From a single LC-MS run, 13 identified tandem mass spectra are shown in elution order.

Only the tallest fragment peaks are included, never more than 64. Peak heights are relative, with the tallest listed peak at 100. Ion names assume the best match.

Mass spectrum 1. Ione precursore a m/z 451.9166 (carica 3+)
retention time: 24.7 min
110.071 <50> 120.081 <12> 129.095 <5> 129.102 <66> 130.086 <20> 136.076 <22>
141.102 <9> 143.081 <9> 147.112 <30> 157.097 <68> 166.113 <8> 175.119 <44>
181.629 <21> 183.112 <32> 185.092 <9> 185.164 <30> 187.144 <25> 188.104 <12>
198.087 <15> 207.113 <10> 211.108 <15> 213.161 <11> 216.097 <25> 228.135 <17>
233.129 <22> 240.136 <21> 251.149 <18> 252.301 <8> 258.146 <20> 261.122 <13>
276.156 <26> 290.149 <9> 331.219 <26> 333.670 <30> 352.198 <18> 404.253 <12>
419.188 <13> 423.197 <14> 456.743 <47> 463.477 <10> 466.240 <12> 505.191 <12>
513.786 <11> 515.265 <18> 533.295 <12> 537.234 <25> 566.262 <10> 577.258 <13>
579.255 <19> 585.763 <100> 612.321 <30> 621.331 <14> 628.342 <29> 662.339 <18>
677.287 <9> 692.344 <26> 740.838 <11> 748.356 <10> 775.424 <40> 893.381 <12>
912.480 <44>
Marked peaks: 110.071 -> imm H, 129.102 -> y1-H2O, 130.086 -> y1-NH3, 147.112 -> y1, 211.108 -> b2-NH3, 228.135 -> b2, 258.146 -> y2-H2O, 276.156 -> y2, 352.198 -> int TIH, 404.253 -> y3, 456.743 -> y7^2+, 466.240 -> int NTIH, 533.295 -> y4, 612.321 -> y10-NH3^2+, 662.339 -> y5, 775.424 -> y6, 912.480 -> y7
Shortlist:
- LNTIHLEEKEK | near certain, 99%
PTMs: none
Formula: C59H100N16O20

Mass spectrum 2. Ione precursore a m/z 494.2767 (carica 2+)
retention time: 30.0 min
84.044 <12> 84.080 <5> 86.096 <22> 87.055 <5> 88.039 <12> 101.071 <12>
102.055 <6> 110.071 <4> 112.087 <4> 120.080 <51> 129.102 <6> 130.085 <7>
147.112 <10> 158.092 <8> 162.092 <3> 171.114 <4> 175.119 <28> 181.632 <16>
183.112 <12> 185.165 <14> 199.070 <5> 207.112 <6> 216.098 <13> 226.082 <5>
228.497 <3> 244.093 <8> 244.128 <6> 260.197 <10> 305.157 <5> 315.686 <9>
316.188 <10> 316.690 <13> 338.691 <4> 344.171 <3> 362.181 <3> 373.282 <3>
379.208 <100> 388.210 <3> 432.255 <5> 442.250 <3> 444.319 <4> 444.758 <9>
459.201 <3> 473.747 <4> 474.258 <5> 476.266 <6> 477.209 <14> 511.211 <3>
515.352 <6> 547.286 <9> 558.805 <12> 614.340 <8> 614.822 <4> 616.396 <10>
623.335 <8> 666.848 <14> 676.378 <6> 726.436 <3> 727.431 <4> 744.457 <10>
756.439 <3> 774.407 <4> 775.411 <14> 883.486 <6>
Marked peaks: 84.044 -> imm E-H2O, 84.080 -> imm K-NH3, 86.096 -> imm L/I, 87.055 -> a1, 101.071 -> imm Q, 102.055 -> imm E, 129.102 -> y1-H2O, 130.085 -> y1-NH3, 147.112 -> y1, 216.098 -> a2, 226.082 -> b2-H2O, 244.093 -> b2, 260.197 -> y2, 373.282 -> y3, 444.319 -> y4, 515.352 -> y5, 616.396 -> y6, 727.431 -> y7-NH3, 744.457 -> y7
Shortlist:
- NEQTAAILK | near certain, 99%
PTMs: none
Formula: C42H74N12O15

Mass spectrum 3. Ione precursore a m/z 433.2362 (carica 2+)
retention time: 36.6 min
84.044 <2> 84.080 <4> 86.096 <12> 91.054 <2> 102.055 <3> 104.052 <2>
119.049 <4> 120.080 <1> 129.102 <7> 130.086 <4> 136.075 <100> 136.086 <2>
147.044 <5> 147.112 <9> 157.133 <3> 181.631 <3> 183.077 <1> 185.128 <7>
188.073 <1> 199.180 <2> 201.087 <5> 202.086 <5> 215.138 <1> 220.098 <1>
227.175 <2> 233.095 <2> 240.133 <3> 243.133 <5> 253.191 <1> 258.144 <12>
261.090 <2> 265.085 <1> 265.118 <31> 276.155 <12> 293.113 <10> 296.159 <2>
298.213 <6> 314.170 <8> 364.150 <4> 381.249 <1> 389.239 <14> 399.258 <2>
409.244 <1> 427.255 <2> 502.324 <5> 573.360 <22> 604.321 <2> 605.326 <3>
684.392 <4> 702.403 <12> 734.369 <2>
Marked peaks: 84.044 -> imm E-H2O, 84.080 -> imm K-NH3, 86.096 -> imm L/I, 102.055 -> imm E, 129.102 -> y1-H2O, 130.086 -> y1-NH3, 136.075 -> imm Y, 147.112 -> y1, 157.133 -> int AL-CO, 183.077 -> int EA-H2O, 185.128 -> int AL, 199.180 -> int LL-CO, 201.087 -> int EA, 215.138 -> int LE-CO, 227.175 -> int LL, 243.133 -> int LE, 258.144 -> y2-H2O, 265.118 -> a2, 276.155 -> y2, 293.113 -> b2, 296.159 -> int EAL-H2O, 298.213 -> int ALL, 314.170 -> int EAL, 364.150 -> b3, 389.239 -> y3, 427.255 -> int EALL, 502.324 -> y4, 573.360 -> y5, 684.392 -> y6-H2O, 702.403 -> y6
Shortlist:
- YEALLEK | near certain, 99%
PTMs: none
Formula: C40H64N8O13

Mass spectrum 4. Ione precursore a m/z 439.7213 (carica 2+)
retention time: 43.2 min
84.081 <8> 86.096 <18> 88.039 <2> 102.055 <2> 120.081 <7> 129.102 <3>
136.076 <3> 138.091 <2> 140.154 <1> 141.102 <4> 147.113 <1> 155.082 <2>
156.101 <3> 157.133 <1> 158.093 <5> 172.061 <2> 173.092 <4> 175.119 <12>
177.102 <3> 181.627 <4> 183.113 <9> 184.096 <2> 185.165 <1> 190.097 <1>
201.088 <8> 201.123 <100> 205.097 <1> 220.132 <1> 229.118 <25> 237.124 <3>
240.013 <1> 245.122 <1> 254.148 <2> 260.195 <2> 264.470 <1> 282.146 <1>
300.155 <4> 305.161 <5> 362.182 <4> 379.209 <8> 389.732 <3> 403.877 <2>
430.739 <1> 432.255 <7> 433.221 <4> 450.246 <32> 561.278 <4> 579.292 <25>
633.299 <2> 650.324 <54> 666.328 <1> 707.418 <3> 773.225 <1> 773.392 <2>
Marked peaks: 86.096 -> imm L/I, 88.039 -> a1, 102.055 -> imm E, 120.081 -> imm F, 158.093 -> y1-NH3, 173.092 -> int AE-CO, 175.119 -> y1, 177.102 -> int GF-CO, 201.088 -> int AE, 201.123 -> a2, 205.097 -> int GF, 229.118 -> b2, 282.146 -> b3-H2O, 300.155 -> b3, 305.161 -> y2-NH3, 362.182 -> y3-NH3, 379.209 -> y3, 433.221 -> y4-NH3, 450.246 -> y4, 561.278 -> y5-H2O, 579.292 -> y5, 633.299 -> y6-NH3, 650.324 -> y6
Shortlist:
- DLAEAGFR | near certain, 98%
PTMs: none
Formula: C38H59N11O13

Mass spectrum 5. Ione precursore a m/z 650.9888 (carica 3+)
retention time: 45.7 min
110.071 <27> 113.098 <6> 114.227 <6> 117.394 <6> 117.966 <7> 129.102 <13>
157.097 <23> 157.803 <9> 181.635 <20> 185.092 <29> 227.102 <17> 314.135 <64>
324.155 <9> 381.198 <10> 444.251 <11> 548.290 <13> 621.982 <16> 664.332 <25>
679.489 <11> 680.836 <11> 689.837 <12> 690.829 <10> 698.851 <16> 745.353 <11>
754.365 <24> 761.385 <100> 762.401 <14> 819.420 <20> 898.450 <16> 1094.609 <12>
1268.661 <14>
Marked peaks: 110.071 -> imm H, 129.102 -> y1-H2O, 157.097 -> a2, 185.092 -> b2, 227.102 -> int PE, 314.135 -> b3, 324.155 -> y5-NH3^2+, 381.198 -> y6^2+, 621.982 -> y16^3+, 664.332 -> y5, 689.837 -> y12-H2O^2+, 698.851 -> y12^2+, 754.365 -> y13-NH3^2+, 761.385 -> y6, 819.420 -> y14^2+, 898.450 -> y7
Shortlist:
- SPEIQQSSPVHPPEYQK | very likely, 90%
PTMs: none
Formula: C86H131N23O29

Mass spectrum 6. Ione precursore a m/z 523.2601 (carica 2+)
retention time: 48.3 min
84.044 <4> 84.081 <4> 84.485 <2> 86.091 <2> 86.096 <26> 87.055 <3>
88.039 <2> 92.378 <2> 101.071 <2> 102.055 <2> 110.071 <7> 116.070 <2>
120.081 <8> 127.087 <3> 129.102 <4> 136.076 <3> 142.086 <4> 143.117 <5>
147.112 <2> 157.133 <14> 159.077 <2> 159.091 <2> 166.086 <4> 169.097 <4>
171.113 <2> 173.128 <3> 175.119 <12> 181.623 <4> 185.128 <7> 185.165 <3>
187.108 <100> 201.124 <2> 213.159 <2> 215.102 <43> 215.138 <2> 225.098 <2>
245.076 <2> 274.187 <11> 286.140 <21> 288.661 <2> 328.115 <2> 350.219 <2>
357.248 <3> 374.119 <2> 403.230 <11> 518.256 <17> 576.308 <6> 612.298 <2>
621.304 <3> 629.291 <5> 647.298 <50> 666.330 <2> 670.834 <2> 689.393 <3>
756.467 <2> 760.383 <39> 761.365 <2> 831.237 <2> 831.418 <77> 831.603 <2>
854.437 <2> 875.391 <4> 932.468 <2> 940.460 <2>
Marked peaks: 84.044 -> imm E-H2O, 86.096 -> imm L/I, 88.039 -> a1, 102.055 -> imm E, 143.117 -> int VA-CO, 157.133 -> int AL-CO, 171.113 -> int VA, 175.119 -> y1, 185.128 -> int AL, 187.108 -> a2, 215.102 -> b2, 245.076 -> int ED, 274.187 -> y2, 286.140 -> b3, 374.119 -> int EDE, 403.230 -> y3, 518.256 -> y4, 629.291 -> y5-H2O, 647.298 -> y5, 760.383 -> y6, 831.418 -> y7
Shortlist:
- DVALEDEVR | near certain, 99%
PTMs: none
Formula: C43H72N12O18

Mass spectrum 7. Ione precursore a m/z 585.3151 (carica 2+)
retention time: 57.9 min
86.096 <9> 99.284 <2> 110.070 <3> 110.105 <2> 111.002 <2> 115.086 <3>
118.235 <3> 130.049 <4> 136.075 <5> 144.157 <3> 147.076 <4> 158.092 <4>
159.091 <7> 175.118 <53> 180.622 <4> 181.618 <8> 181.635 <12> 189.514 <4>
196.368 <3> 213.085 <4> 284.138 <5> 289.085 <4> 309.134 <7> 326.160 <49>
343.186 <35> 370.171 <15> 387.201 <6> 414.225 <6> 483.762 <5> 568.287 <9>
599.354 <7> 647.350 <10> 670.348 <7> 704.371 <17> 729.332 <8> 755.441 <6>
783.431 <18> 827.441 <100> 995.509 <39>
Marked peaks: 86.096 -> imm L/I, 158.092 -> y1-NH3, 159.091 -> imm W, 175.118 -> y1, 213.085 -> int PD, 326.160 -> b2-NH3, 343.186 -> b2, 370.171 -> y3-NH3, 387.201 -> y3, 414.225 -> y7^2+, 483.762 -> y8-NH3^2+, 599.354 -> y5, 670.348 -> b5, 755.441 -> a6, 783.431 -> b6, 827.441 -> y7, 995.509 -> b8
Shortlist:
- WRPMVLPDR | near certain, 98%
PTMs: none
Formula: C53H84N16O12S

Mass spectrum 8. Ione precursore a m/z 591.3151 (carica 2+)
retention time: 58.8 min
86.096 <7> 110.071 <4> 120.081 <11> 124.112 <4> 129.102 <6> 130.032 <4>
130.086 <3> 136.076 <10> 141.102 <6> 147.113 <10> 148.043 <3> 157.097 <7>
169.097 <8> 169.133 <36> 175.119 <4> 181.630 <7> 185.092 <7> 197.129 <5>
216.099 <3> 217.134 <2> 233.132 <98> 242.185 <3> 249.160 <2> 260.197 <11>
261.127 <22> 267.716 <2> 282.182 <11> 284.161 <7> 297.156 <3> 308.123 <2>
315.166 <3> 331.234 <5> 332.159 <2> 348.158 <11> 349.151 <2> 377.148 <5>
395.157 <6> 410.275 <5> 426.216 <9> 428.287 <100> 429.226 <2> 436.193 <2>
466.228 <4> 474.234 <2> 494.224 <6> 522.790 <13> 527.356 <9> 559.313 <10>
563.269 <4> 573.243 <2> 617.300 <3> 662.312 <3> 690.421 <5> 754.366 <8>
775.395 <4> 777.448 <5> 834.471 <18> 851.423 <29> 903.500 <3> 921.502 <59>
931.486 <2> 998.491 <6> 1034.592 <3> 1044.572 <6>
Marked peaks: 86.096 -> imm L/I, 129.102 -> y1-H2O, 130.086 -> y1-NH3, 136.076 -> imm Y, 141.102 -> int PA-CO, 147.113 -> y1, 169.097 -> int PA, 197.129 -> b2-CH4SO, 233.132 -> a2, 242.185 -> y2-H2O, 260.197 -> y2, 261.127 -> b2, 282.182 -> int PAL, 284.161 -> b3-CH4SO, 308.123 -> int GSY, 331.234 -> y3, 348.158 -> b3, 395.157 -> int SGSY, 410.275 -> y4-H2O, 428.287 -> y4, 527.356 -> y5, 559.313 -> prec-CH4SO^2+, 690.421 -> y6, 777.448 -> y7, 834.471 -> y8, 903.500 -> y9-H2O, 921.502 -> y9, 1034.592 -> y10
Shortlist:
- M(ox)ISGSYVPALK | near certain, 99%
PTMs: oxidation on M1
Formula: C53H88N12O16S

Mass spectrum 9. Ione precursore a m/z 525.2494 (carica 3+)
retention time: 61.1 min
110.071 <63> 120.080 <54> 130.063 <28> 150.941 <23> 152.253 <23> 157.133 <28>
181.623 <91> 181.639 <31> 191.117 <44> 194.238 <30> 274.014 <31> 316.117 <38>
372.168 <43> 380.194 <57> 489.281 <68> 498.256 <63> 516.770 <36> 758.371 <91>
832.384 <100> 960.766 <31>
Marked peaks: 110.071 -> imm H, 372.168 -> b3, 498.256 -> y3, 758.371 -> y5
Shortlist:
- AYHALEMPYHWR | very likely, 90%
PTMs: none
Formula: C74H100N20O17S

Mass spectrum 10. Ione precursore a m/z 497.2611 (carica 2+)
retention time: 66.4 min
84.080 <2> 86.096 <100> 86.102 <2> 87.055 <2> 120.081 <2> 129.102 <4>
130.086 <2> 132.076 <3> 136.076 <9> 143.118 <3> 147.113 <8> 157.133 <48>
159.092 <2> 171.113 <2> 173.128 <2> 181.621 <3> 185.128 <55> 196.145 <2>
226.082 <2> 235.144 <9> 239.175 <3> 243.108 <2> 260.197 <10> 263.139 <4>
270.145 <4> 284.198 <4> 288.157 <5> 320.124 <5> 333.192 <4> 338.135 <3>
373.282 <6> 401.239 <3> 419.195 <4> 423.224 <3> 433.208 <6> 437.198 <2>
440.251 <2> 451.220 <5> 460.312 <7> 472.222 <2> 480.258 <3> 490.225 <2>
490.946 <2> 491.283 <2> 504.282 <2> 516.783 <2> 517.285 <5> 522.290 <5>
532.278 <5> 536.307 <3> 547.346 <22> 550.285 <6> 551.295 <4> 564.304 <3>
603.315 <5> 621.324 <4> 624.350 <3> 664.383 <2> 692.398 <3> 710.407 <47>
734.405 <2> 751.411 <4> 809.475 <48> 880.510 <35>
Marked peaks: 84.080 -> imm K-NH3, 86.096 -> imm L/I, 87.055 -> a1, 120.081 -> imm F, 129.102 -> y1-H2O, 130.086 -> y1-NH3, 147.113 -> y1, 159.092 -> imm W, 226.082 -> b2-NH3, 243.108 -> b2, 333.192 -> y2, 480.258 -> y3, 551.295 -> y4, 664.383 -> y5, 751.411 -> y6
Shortlist:
- NQSLAFWK | near certain, 99%
PTMs: none
Formula: C47H68N12O12

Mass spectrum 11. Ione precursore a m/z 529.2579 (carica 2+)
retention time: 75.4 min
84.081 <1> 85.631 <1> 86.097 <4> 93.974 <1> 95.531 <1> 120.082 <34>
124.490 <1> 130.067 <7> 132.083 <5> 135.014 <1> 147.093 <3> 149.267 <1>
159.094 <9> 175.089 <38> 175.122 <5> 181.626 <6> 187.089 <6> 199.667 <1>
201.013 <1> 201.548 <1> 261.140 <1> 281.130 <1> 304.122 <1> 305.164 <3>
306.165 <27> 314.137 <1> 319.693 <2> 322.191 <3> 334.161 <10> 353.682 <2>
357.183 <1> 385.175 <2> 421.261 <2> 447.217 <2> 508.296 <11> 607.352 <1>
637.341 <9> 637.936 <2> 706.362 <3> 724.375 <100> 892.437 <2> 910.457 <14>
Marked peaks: 120.082 -> imm F, 159.094 -> imm W, 175.122 -> y1, 305.164 -> y2-NH3, 306.165 -> a2, 322.191 -> y2, 334.161 -> b2, 353.682 -> y6-H2O^2+, 421.261 -> y3, 447.217 -> y7-NH3^2+, 508.296 -> y4, 637.341 -> y5, 706.362 -> y6-H2O, 724.375 -> y6, 892.437 -> y7-H2O, 910.457 -> y7
Shortlist:
- FWSESVFR | near certain, 99%
PTMs: none
Formula: C51H68N12O13

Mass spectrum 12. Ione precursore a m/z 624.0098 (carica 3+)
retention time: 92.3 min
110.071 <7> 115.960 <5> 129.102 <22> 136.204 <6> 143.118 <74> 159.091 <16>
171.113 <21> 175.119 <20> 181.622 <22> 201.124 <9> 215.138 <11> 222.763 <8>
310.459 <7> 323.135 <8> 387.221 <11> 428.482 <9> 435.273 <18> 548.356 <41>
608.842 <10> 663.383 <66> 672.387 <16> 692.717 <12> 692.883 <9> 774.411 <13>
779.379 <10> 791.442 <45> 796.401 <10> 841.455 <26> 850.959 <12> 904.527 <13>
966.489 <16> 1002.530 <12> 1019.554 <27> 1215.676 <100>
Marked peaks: 143.118 -> a2, 171.113 -> b2, 175.119 -> y1, 387.221 -> y6-H2O^2+, 435.273 -> y3, 548.356 -> y4, 663.383 -> y5, 672.387 -> y11^2+, 774.411 -> y6-NH3, 791.442 -> y6, 841.455 -> y14-H2O^2+, 904.527 -> y7, 1002.530 -> y8-NH3, 1019.554 -> y8, 1215.676 -> y10
Shortlist:
- AVQNNKPVDLQDLFLR | near certain, 99%
PTMs: none
Formula: C83H136N24O25

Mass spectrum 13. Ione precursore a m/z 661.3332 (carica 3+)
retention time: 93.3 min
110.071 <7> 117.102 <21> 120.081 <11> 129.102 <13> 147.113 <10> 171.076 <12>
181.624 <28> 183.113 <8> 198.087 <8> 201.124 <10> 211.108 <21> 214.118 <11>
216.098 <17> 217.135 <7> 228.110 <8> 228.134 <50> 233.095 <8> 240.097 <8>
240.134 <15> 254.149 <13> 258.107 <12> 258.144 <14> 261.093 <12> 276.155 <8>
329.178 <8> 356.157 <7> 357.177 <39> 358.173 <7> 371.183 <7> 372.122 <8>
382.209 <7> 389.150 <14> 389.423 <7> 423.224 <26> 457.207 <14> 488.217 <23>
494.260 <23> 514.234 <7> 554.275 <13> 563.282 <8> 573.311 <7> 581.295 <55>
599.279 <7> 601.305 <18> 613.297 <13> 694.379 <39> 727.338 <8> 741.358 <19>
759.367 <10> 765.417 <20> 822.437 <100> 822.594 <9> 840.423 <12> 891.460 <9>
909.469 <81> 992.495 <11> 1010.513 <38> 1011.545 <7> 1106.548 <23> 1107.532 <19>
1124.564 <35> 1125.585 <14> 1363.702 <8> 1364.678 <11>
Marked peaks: 120.081 -> imm F, 129.102 -> y1-H2O, 147.113 -> y1, 183.113 -> int TV-H2O, 198.087 -> int NT-H2O, 201.124 -> int TV, 211.108 -> b2-NH3, 214.118 -> int VN, 216.098 -> int NT, 228.134 -> b2, 233.095 -> int EM-CO, 240.097 -> int QE-H2O, 258.107 -> int QE, 258.144 -> y2-H2O, 261.093 -> int EM, 276.155 -> y2, 329.178 -> a3, 357.177 -> b3, 389.150 -> int QEM, 423.224 -> y3, 488.217 -> b4, 494.260 -> y4, 554.275 -> y11-NH3^2+, 563.282 -> y5-H2O, 573.311 -> a5, 581.295 -> y5, 601.305 -> b5, 694.379 -> y6, 741.358 -> b7-H2O, 759.367 -> b7, 765.417 -> y7, 822.437 -> y8, 840.423 -> b8-H2O, 891.460 -> y9-H2O, 909.469 -> y9, 992.495 -> y10-H2O, 1010.513 -> y10, 1106.548 -> y11-H2O, 1107.532 -> y11-NH3, 1124.564 -> y11, 1363.702 -> y14-H2O, 1364.678 -> y14-NH3
Shortlist:
- VQEMIGTVNTSGALSAFEK | near certain, 99%
PTMs: none
Formula: C85H140N22O30S

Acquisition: Organism: Arabidopsis thaliana. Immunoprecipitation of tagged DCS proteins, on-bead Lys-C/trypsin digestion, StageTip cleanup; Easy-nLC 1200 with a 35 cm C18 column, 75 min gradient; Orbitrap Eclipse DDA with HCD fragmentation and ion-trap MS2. Experimental condition: genotype: DCS3 overexpression (HA tag); treatment: immunoprecipitation bait DCS3 (HA tag). For digestion, trypsin was used. Ion dissociation was performed by HCD.